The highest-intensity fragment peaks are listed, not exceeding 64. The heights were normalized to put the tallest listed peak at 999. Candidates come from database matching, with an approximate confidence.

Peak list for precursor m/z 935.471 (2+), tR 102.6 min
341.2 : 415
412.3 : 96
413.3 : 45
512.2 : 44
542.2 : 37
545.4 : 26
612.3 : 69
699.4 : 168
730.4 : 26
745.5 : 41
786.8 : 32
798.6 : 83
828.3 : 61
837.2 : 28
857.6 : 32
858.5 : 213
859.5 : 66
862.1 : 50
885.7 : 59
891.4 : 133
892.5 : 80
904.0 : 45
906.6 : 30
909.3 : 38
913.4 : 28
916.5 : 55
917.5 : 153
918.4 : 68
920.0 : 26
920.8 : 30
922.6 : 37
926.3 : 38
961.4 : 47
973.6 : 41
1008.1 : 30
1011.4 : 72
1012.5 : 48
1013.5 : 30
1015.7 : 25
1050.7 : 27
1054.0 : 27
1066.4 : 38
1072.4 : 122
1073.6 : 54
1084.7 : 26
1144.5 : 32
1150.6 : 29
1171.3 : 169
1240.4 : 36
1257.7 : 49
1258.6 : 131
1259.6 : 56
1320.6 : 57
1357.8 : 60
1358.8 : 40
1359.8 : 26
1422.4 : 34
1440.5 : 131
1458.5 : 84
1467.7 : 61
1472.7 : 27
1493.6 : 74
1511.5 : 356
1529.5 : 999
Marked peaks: 341.2 -> y3+, 412.3 -> y4+, 612.3 -> y6+, 699.4 -> y7+, 798.6 -> y8+, 857.6 -> y15++, 891.4 -> b8-H2O+, 892.5 -> b8-H2O+ iso1, 909.3 -> b8+, 1072.4 -> b9+, 1171.3 -> b10+, 1258.6 -> b11+, 1259.6 -> b11+ iso1, 1320.6 -> y12+, 1467.7 -> y13+
What it could be:
#1 GVFVFDDEYVSTVAPPK - very strong
Mods: none
Formula: C88H128N18O27
Cleavages seen: 9 of 16
Order not shown by the fragments: G1-V2, F3-V4, D6-E8, T12-V13, P15-K17

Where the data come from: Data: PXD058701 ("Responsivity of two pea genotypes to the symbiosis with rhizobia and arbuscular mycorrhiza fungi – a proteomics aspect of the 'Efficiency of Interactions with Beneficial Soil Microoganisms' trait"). Derived from Lathyrus oleraceus. Experimental condition: strain: k-3358 (low responsive); material: root; treatment: Rhizobium leguminosarum bv. viciae RCAM 1026 + arbuscular mycorrhizal fungi; time: 4 weeks growth; medium: non-sterile soil. Digestion was done with trypsin. Fragment spectra were generated by CID and measured on LTQ Orbitrap. Low-resolution MS/MS; allow 0.5 m/z on fragment masses.